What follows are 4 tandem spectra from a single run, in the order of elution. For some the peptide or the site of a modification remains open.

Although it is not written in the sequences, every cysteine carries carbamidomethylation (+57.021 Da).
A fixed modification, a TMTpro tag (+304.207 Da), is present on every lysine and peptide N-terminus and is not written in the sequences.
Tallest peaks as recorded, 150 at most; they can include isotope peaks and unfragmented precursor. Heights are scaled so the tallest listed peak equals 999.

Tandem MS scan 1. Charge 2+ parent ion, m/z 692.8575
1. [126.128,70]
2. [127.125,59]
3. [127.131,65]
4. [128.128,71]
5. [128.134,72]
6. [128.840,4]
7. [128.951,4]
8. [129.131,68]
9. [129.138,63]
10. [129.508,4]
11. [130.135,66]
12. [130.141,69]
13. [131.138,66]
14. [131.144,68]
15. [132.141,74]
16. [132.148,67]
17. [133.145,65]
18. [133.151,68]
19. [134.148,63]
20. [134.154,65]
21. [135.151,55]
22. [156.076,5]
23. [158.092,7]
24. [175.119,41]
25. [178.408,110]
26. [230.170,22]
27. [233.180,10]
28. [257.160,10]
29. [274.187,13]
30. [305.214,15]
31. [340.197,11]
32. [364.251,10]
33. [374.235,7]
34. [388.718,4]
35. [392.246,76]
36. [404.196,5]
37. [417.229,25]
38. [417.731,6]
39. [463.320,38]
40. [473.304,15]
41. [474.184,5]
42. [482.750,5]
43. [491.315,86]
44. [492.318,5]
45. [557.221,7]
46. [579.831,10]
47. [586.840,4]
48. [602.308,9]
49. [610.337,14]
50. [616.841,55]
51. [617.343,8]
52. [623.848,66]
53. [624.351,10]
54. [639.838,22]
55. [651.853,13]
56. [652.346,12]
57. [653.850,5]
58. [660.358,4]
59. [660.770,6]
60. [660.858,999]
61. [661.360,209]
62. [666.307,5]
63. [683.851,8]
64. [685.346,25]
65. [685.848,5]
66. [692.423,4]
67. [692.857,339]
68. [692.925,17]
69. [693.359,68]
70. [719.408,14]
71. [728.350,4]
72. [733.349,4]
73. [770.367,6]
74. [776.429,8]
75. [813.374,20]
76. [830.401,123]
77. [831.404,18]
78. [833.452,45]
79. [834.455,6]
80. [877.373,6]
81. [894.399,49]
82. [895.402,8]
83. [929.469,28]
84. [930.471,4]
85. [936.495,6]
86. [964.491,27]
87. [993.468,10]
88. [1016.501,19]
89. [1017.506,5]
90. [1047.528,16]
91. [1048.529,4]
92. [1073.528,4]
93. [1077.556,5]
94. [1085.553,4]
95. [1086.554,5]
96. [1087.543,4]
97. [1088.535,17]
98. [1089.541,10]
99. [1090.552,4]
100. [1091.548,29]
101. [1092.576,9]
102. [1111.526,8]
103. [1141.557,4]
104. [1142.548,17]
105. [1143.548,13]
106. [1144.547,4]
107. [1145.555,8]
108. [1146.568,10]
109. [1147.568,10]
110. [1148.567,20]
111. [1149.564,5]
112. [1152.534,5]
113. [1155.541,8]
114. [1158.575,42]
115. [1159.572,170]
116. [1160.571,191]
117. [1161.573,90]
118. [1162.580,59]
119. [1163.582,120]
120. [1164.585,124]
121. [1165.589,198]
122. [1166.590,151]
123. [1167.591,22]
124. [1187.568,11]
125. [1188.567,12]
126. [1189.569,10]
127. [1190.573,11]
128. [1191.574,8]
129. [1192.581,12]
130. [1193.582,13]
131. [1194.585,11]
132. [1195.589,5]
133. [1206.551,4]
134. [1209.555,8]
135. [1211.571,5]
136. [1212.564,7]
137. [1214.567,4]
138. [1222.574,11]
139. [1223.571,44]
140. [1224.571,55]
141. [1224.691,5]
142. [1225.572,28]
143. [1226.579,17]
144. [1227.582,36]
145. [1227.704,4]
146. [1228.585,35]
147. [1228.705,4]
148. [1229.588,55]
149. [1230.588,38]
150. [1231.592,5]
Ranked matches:
1. SVPMGGMM[Oxidation]VR, probability 0.85
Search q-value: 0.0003 | Protein's organism: Homo sapiens | Residues whose order the peaks leave open: P3-M4
Fragment ions: y(1) = 175.119, y(2) = 274.187, y(6) = 666.307, y(8) = 894.399, y(9) = 993.468, b(1) = 392.246, b(2) = 491.315, b(4) = 719.408, b(5) = 776.429, b(6) = 833.452, b(7) = 964.491, b(8) = 1111.526, y(1)-NH3 = 158.092, y(2)-NH3 = 257.160, y(3)-NH3 = 404.196, y(6)-CH4SO = 602.308, y(7)-CH4SO = 733.349, y(8)-CH4SO = 830.401, y(8)-NH3 = 877.373, y(9)-CH4SO = 929.469, b(2)-H2O = 473.304, b(8)-CH4SO = 1047.528, b(9)-H2O = 1192.581, a(1) = 364.251, a(2) = 463.320, a(7) = 936.495, prec-CH4SO²⁺ = 660.858, prec-H2O²⁺ = 683.851, prec²⁺ = 692.857, tag ion = 305.214, reporter ion = 126.128, reporter ion = 127.125, reporter ion = 127.131, reporter ion = 128.128, reporter ion = 128.134, reporter ion = 129.131, reporter ion = 129.138, reporter ion = 130.135, reporter ion = 130.141, reporter ion = 131.138, reporter ion = 131.144, reporter ion = 132.141, reporter ion = 132.148, reporter ion = 133.145, reporter ion = 133.151, reporter ion = 134.148, reporter ion = 134.154, reporter ion = 135.151, b(2) isotope = 492.318, prec-CH4SO²⁺ isotope = 661.360, prec²⁺ isotope = 693.359, y(8)-CH4SO isotope = 831.404, b(6) isotope = 834.455, y(8) isotope = 895.402, y(9)-CH4SO isotope = 930.471, b(8)-CH4SO isotope = 1048.529, b(9)-H2O isotope = 1193.582, b(9)-H2O 2nd isotope = 1194.585, b(9)-H2O 3rd isotope = 1195.589

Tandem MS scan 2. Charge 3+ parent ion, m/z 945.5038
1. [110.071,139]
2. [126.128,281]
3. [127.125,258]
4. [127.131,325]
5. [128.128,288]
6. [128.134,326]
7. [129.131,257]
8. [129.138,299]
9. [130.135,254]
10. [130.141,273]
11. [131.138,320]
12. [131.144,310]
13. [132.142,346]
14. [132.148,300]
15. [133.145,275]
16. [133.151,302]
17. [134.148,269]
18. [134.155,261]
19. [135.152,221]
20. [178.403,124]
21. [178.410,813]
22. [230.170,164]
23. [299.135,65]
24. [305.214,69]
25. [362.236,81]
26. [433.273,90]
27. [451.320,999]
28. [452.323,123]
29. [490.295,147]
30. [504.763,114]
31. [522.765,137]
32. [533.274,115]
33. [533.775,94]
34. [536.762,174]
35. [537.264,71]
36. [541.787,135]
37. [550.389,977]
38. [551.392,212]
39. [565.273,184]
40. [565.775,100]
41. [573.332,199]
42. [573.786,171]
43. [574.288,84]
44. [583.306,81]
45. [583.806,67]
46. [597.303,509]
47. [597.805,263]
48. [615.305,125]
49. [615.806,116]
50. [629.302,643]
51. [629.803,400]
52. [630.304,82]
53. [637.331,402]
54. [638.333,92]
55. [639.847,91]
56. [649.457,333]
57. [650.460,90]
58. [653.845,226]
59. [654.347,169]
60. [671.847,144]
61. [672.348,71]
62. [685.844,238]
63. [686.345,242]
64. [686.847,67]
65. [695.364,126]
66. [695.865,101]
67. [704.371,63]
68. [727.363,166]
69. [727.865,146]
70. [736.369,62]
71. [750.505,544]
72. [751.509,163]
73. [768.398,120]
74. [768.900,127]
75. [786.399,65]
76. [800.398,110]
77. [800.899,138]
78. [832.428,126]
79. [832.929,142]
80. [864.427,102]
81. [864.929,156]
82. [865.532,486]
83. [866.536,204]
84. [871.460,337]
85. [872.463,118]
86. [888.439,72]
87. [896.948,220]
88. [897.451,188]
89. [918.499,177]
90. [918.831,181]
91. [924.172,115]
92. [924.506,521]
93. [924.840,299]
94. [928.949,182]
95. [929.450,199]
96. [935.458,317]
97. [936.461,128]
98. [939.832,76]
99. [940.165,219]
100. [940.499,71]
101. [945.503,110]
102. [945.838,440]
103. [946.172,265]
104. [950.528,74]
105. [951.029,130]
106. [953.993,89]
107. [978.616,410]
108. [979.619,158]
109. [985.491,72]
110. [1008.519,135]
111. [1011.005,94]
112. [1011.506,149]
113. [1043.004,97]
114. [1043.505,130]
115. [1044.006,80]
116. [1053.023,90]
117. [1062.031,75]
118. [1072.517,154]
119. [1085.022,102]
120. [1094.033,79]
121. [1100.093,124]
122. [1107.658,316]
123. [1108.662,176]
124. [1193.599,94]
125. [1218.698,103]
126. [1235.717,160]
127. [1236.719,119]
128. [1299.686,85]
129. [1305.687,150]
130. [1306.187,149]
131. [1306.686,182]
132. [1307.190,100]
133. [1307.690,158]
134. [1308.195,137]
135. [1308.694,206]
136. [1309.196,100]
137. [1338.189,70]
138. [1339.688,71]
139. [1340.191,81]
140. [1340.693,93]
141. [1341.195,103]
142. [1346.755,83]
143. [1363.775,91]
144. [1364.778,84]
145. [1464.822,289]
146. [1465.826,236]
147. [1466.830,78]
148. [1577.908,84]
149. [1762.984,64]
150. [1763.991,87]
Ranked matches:
1. GAGM[Oxidation]P[Oxidation]GQHGQITQQELDTVVK, probability 0.75
Fragment ions: y(1) = 451.320, y(2) = 550.389, y(3) = 649.457, y(4) = 750.505, y(5) = 865.532, y(6) = 978.616, y(7) = 1107.658, y(8) = 1235.717, y(9) = 1363.775, y(10) = 1464.822, y(11) = 1577.908, y(13) = 1762.984, y(14)²⁺ = 950.528, b(1) = 362.236, b(2) = 433.273, b(3) = 490.295, b(4) = 637.331, b(7) = 935.458, b(8) = 1072.517, b(8)²⁺ = 536.762, b(9)²⁺ = 565.273, b(10)²⁺ = 629.302, b(11)²⁺ = 685.844, b(12)²⁺ = 736.369, b(13)²⁺ = 800.398, b(14)²⁺ = 864.427, b(15)²⁺ = 928.949, b(16)²⁺ = 985.491, b(17)²⁺ = 1043.004, y(8)-NH3 = 1218.698, y(9)-NH3 = 1346.755, b(4)-CH4SO = 573.332, b(7)-CH4SO = 871.460, b(8)-CH4SO = 1008.519, b(10)-CH4SO = 1193.599, b(11)-CH4SO = 1306.686, b(12)-H2O²⁺ = 727.363, b(18)-NH3²⁺ = 1085.022, prec-CH4SO³⁺ = 924.172, prec-NH3³⁺ = 939.832, prec³⁺ = 945.503, int P[Oxidation]GQ = 299.135, immonium H = 110.071, tag ion = 305.214, reporter ion = 126.128, reporter ion = 127.125, reporter ion = 127.131, reporter ion = 128.128, reporter ion = 128.134, reporter ion = 129.131, reporter ion = 129.138, reporter ion = 130.135, reporter ion = 130.141, reporter ion = 131.138, reporter ion = 131.144, reporter ion = 132.142, reporter ion = 132.148, reporter ion = 133.145, reporter ion = 133.151, reporter ion = 134.148, reporter ion = 134.155, reporter ion = 135.152, y(1) isotope = 452.323, b(8)²⁺ isotope = 537.264, y(2) isotope = 551.392, b(9)²⁺ isotope = 565.775, b(10)²⁺ isotope = 629.803, b(10)²⁺ 2nd isotope = 630.304, b(4) isotope = 638.333, y(3) isotope = 650.460, b(11)²⁺ isotope = 686.345, b(11)²⁺ 2nd isotope = 686.847, b(12)-H2O²⁺ isotope = 727.865, y(4) isotope = 751.509, b(13)²⁺ isotope = 800.899, b(14)²⁺ isotope = 864.929, y(5) isotope = 866.536, b(7)-CH4SO isotope = 872.463, b(15)²⁺ isotope = 929.450, b(7) isotope = 936.461, prec-NH3³⁺ isotope = 940.165, prec-NH3³⁺ 2nd isotope = 940.499, y(14)²⁺ isotope = 951.029, y(6) isotope = 979.619, b(17)²⁺ isotope = 1043.505, b(17)²⁺ 2nd isotope = 1044.006, y(7) isotope = 1108.662, y(8) isotope = 1236.719, b(11)-CH4SO isotope = 1307.690, b(11)-CH4SO 2nd isotope = 1308.694, y(9) isotope = 1364.778, y(10) isotope = 1465.826, y(10) 2nd isotope = 1466.830, y(13) isotope = 1763.991

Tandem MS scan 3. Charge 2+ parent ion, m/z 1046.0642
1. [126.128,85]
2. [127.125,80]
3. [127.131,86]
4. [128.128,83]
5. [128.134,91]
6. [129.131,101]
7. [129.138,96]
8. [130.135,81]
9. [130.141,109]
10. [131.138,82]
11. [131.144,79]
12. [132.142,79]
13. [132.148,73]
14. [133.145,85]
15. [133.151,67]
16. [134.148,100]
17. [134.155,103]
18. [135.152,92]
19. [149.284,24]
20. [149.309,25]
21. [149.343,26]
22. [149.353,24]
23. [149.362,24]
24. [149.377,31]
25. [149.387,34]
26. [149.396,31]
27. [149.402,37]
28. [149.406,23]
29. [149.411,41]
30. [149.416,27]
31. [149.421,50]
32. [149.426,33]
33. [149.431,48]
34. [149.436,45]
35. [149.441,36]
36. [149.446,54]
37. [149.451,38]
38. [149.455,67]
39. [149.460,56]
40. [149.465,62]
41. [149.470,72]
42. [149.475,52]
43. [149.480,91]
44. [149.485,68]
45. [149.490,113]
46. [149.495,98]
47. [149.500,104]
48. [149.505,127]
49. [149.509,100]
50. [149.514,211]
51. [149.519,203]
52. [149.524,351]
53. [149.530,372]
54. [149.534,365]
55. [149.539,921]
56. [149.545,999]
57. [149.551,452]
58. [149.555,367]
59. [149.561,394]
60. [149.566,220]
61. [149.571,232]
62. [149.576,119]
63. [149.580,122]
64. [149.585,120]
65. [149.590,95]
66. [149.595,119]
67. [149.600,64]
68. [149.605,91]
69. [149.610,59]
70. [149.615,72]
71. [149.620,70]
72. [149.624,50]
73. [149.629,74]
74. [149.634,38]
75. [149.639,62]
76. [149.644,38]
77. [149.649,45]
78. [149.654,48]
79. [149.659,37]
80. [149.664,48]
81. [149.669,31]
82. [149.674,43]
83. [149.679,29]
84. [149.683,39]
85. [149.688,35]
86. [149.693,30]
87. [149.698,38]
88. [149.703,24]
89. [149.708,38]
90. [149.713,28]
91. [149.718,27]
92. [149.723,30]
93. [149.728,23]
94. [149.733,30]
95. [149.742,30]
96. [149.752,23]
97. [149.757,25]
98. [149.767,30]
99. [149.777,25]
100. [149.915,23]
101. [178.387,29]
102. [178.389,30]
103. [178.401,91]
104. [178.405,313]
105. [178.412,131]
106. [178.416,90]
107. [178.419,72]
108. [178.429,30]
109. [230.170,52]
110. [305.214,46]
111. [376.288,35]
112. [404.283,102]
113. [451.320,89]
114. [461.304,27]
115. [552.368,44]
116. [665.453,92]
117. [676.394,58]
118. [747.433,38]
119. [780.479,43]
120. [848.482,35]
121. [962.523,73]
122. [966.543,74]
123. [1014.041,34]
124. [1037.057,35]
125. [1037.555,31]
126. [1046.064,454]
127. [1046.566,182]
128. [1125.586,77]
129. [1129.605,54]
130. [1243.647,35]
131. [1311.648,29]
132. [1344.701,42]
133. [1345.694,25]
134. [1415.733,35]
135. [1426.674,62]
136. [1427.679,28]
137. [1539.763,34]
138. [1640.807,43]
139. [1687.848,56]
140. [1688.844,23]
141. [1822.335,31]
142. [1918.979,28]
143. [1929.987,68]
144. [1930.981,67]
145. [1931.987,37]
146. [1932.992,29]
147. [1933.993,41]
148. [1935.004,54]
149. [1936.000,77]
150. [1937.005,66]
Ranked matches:
1. VGSQATNYGEDLTK, probability 0.90
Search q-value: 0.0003 | Protein's organism: Homo sapiens | Residues whose order the peaks leave open: S3-Q4, G9-E10
Fragment ions: y(1) = 451.320, y(2) = 552.368, y(3) = 665.453, y(4) = 780.479, y(6) = 966.543, y(7) = 1129.605, y(8) = 1243.647, y(9) = 1344.701, y(10) = 1415.733, y(13) = 1687.848, b(1) = 404.283, b(2) = 461.304, b(4) = 676.394, b(5) = 747.433, b(6) = 848.482, b(7) = 962.523, b(8) = 1125.586, b(10) = 1311.648, b(11) = 1426.674, b(12) = 1539.763, b(13) = 1640.807, a(1) = 376.288, prec-H2O²⁺ = 1037.057, prec²⁺ = 1046.064, tag ion = 305.214, reporter ion = 126.128, reporter ion = 127.125, reporter ion = 127.131, reporter ion = 128.128, reporter ion = 128.134, reporter ion = 129.131, reporter ion = 129.138, reporter ion = 130.135, reporter ion = 130.141, reporter ion = 131.138, reporter ion = 131.144, reporter ion = 132.142, reporter ion = 132.148, reporter ion = 133.145, reporter ion = 133.151, reporter ion = 134.148, reporter ion = 134.155, reporter ion = 135.152, prec-H2O²⁺ isotope = 1037.555, prec²⁺ isotope = 1046.566, y(9) isotope = 1345.694, b(11) isotope = 1427.679, y(13) isotope = 1688.844

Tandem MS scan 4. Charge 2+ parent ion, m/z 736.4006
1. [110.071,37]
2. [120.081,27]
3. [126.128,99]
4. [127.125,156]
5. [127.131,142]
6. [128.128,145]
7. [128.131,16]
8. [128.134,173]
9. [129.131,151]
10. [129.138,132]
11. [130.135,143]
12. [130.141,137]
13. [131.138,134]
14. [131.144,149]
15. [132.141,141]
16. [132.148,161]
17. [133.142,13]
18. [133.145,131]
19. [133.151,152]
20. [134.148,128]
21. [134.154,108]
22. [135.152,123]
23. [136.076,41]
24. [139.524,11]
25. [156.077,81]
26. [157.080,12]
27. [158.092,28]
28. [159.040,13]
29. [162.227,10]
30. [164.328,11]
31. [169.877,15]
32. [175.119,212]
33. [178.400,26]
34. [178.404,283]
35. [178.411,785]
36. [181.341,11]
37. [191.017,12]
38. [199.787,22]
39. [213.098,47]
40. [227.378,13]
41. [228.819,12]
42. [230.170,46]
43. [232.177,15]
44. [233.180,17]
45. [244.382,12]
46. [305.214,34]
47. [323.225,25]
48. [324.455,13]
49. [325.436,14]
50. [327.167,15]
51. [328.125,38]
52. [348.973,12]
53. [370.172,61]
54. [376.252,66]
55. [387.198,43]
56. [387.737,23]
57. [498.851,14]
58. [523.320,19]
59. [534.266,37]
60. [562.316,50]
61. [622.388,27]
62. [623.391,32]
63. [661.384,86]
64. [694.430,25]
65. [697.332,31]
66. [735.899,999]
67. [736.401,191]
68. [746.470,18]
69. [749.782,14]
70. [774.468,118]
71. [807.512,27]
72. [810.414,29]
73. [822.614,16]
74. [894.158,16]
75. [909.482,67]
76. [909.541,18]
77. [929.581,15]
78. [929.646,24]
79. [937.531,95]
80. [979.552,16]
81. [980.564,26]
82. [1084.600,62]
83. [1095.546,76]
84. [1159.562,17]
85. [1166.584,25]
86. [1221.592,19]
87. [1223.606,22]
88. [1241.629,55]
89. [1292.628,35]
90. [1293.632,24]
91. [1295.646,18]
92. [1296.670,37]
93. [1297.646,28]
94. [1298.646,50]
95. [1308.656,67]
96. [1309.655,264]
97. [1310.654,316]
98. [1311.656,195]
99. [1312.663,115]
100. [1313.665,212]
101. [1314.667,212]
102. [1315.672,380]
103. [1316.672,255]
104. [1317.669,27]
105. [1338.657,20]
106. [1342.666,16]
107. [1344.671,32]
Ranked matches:
1. AGEVLYFPDR selected as M+1, probability 0.99
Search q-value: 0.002 | Protein's organism: Homo sapiens | Residues whose order the peaks leave open: G2-E3, P8-D9
Fragment ions: y(1) = 175.119, y(3) = 387.198, y(4) = 534.266, y(5) = 697.332, y(6) = 810.414, y(7) = 909.482, y(9) = 1095.546, b(1) = 376.252, b(3) = 562.316, b(4) = 661.384, b(5) = 774.468, b(6) = 937.531, b(7) = 1084.600, b(9) = 1296.670, y(1)-NH3 = 158.092, y(3)-NH3 = 370.172, a(5) = 746.470, a(6) = 909.541, prec²⁺ = 735.899, immonium F = 120.081, immonium Y = 136.076, tag ion = 305.214, reporter ion = 126.128, reporter ion = 127.125, reporter ion = 127.131, reporter ion = 128.128, reporter ion = 128.131, reporter ion = 128.134, reporter ion = 129.131, reporter ion = 129.138, reporter ion = 130.135, reporter ion = 130.141, reporter ion = 131.138, reporter ion = 131.144, reporter ion = 132.141, reporter ion = 132.148, reporter ion = 133.142, reporter ion = 133.145, reporter ion = 133.151, reporter ion = 134.148, reporter ion = 134.154, reporter ion = 135.152, prec²⁺ isotope = 736.401

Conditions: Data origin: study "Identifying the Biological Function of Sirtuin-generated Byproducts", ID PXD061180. Source species: Homo sapiens. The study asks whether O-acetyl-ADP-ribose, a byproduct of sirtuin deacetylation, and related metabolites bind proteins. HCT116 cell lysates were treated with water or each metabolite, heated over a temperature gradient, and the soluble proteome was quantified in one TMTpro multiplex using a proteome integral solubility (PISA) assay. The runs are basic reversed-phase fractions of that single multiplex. The sample: strain: HCT116; material: cell lysate; extract: soluble fraction after 48-58 °C heat gradient; multiplexed treatments: water control, O-acetyl-ADP-ribose, ADP-ribose, nicotinamide, NAD, AMP (1 mM each). The digest was prepared with trypsin. The instrument was Orbitrap Fusion Lumos, and the fragmentation method was HCD.